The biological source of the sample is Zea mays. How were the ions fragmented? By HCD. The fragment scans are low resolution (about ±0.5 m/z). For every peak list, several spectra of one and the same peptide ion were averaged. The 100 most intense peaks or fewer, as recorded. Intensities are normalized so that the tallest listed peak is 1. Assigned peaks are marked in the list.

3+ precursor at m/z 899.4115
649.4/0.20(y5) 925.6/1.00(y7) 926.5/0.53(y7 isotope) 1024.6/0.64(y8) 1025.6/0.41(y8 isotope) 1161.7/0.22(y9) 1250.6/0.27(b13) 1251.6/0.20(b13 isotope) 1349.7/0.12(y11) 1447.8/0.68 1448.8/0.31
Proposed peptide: ANSGHPGLPMGC[Carbamidomethyl]APMGHVLYDEVMR
Assignment confidence: 90%
Chemical formula: C114H178N34O34S4
Monoisotopic mass: 2695.2128 Da
Intensity explained: 79%
Cleavages seen: 6 of 24
Protein match: Transketolase, chloroplastic (Q7SIC9)
Location: 34-58
Taxon: Zea mays
Residues whose order the peaks leave open: A1-A13, M15-G16, L19-Y20, D21-R25